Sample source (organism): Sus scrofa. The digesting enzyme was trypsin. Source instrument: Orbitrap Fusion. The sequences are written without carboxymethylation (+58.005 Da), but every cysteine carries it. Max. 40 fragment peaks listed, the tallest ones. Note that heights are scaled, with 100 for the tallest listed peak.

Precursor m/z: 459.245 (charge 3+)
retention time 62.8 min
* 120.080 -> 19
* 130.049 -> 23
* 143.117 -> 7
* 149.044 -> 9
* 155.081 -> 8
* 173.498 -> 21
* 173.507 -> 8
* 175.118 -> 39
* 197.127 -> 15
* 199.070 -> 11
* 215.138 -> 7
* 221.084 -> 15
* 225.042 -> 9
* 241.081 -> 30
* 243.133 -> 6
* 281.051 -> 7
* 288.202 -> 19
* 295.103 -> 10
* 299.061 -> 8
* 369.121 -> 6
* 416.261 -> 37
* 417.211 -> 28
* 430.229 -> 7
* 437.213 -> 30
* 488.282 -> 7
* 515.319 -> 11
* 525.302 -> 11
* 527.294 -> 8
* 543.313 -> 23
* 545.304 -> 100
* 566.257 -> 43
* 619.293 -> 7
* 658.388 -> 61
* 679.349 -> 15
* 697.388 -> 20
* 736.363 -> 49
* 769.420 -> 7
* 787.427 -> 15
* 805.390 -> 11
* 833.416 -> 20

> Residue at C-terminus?
Arginine, symbol R.

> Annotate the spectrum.
175.118	y1
437.213	y3
566.257	y4
736.363	y6
833.416	y7
417.211	y7++
430.229	b4
543.313	b5
697.388	b7
525.302	b5-H2O
515.319	a5
120.080	F immonium

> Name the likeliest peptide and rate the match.
  KVDSIPGLEFDR 0.99

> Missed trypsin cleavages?
The missed-cleavage count is 1, with no cut after K1.

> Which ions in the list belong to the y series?
y1, y3, y4, y6 and y7.

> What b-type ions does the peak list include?
b4, b5 and b7.

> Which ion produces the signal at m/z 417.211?
For m/z 417.211, the assignment is y7++: the last 7 residues (PGLEFDR), charge 2+.